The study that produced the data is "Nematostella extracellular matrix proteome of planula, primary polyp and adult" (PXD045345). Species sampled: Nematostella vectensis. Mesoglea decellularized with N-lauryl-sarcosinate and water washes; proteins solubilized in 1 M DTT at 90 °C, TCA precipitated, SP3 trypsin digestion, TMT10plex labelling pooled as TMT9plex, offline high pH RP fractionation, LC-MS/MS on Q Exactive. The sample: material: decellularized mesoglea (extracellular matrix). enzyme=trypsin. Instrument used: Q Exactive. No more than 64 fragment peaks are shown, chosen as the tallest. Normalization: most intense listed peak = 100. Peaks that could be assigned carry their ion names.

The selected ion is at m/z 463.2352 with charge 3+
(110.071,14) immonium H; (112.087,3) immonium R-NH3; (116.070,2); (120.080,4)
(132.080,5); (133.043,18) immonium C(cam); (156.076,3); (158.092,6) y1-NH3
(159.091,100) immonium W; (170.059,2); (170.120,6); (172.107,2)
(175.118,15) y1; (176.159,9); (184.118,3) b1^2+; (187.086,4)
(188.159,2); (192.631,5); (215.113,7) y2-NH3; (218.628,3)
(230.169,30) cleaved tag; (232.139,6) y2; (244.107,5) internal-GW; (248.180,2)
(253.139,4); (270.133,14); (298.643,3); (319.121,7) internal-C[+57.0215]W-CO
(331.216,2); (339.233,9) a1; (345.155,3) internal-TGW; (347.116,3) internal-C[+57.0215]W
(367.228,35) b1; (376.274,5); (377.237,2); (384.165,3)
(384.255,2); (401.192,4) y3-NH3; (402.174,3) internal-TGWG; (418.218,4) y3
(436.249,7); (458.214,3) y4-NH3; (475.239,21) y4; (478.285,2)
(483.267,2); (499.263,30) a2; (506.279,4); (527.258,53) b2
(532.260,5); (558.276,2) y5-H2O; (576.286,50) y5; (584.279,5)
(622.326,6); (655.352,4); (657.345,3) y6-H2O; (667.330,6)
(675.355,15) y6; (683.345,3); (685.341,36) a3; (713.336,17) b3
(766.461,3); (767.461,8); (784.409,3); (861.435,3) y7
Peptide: [+229.1629]-HC[+57.0215]WVTGWGR
Estimated confidence: 99%
Other contenders: none found
Chemical formula: C60[13C]4H91N18[15N]O14S
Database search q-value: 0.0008
Protein match: Peptidase S1 domain-containing protein (NEMVEDRAFT_v1g229711, A7S9K6)
Protein positions: 150-158
Taxon: Nematostella vectensis
Neutral mass: 1386.684 Da
Residues the ladder does not order: none